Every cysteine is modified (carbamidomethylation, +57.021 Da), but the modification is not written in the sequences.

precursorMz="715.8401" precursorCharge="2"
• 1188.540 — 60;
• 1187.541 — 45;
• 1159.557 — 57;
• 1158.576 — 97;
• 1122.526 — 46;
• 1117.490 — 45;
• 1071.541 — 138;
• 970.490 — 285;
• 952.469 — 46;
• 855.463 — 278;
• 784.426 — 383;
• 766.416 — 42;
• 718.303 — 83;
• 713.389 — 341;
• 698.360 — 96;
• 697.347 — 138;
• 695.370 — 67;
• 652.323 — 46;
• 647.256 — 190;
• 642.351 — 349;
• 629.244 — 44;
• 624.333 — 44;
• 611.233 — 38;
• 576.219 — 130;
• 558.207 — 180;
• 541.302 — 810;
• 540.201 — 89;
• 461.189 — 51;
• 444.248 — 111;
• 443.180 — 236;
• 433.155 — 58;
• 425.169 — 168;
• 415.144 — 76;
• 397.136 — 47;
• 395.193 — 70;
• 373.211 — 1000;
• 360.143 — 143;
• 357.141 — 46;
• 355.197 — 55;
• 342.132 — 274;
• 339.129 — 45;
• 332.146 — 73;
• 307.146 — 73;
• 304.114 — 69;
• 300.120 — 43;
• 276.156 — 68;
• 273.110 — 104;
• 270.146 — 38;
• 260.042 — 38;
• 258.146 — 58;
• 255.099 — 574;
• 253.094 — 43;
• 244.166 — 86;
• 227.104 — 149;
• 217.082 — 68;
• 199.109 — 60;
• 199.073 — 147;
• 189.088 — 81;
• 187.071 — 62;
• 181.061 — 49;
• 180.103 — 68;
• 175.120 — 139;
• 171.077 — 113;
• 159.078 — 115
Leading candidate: [+42.0106]-TESTDAAATPAPEK (almost certain, 99%)
Modifications: acetylation on the N-terminus | Molecular formula: C59H95N15O26 | Share of listed intensity explained: 79% | Bonds covered: 11 of 13 | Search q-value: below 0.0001 | From protein: Enoyl reductase (ER) domain-containing protein (100101183, A0A8R2C9J6) | Position in protein: 2-15 | Protein's organism: Bombyx mori | Observed mass: 1429.666 Da | Residues whose order the peaks leave open: T1-E2, E13-K14
Annotation: y2 (276.156); y3 (373.211); y4 (444.248); y5 (541.302); y6 (642.351); y7 (713.389); y8 (784.426); y9 (855.463); y10 (970.490); y11 (1071.541); y12 (1158.576); b2 (273.110); b3 (360.143); b4 (461.189); b5 (576.219); b6 (647.256); y2-H2O (258.146); y3-H2O (355.197); y6-H2O (624.333); y8-H2O (766.416); b2-H2O (255.099); b3-H2O (342.132); b4-H2O (443.180); b5-H2O (558.207); b6-H2O (629.244); a3 (332.146); DA-CO internal (159.078); ST-H2O internal (171.077); DA internal (187.071); ST internal (189.088); ES-H2O internal (199.073); TP internal (199.109); ES internal (217.082); PE internal (227.104); ATP internal (270.146); STD internal (304.114); PAPE internal (395.193)

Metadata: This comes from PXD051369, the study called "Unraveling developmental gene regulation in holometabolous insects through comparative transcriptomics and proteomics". The sample derives from Bombyx mori. Sample conditions: material: whole animal; time: egg, freshly laid (white); stage: egg. Protease for the digest: trypsin. Spectra from Orbitrap Exploris 480, fragmentation method HCD.